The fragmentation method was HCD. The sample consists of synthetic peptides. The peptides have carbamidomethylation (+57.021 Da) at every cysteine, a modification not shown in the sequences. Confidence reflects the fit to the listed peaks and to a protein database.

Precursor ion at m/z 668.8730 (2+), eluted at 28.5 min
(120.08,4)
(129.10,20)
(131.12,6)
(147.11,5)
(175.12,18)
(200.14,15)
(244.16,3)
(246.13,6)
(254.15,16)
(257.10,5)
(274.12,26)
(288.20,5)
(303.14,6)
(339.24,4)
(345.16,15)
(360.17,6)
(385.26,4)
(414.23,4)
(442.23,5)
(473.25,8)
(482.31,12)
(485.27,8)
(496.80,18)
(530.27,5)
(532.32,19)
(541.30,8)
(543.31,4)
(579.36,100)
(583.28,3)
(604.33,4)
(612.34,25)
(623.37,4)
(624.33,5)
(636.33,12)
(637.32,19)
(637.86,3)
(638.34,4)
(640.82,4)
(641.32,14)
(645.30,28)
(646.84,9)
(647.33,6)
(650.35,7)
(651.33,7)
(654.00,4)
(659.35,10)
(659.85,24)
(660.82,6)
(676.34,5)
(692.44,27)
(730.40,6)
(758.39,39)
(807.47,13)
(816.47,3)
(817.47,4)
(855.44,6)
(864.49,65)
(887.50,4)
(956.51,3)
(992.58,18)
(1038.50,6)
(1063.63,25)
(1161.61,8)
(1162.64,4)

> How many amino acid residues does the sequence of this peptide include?
Residues: 12.

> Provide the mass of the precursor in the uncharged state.
The expression (m/z − 1.00728) × 2 evaluates to 1335.731 Da.

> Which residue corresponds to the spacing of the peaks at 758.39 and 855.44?
The spacing of 97.05 matches proline (P), whose residue mass is 97.05.

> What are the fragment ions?
- 175.12: y1 +R
- 288.20: y2 +L
- 385.26: y3 +P
- 482.31: y4 +P
- 579.36: y5 +P
- 692.44: y6 +I
- 807.47: y7 +D
- 864.49: y8 +G
- 992.58: y9 +K
- 496.80: y9²⁺
- 1063.63: y10 +A
- 532.32: y10²⁺
- 612.34: y11²⁺ +C
- 274.12: b2 +LC
- 345.16: b3 +A
- 473.25: b4 +K
- 530.27: b5 +G
- 645.30: b6 +D
- 758.39: b7 +I
- 855.44: b8 +P
- 1162.64: b11 +PPL
- 246.13: a2
- 730.40: a7
- 200.14: internal AK
- 360.17: internal CAK
- 414.23: internal KGDI

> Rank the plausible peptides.
LCAKGDIPPPLR
How sure: 0.99

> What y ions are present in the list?
y1, y2, y3, y4, y5, y6, y7, y8, y9, y10 and y11.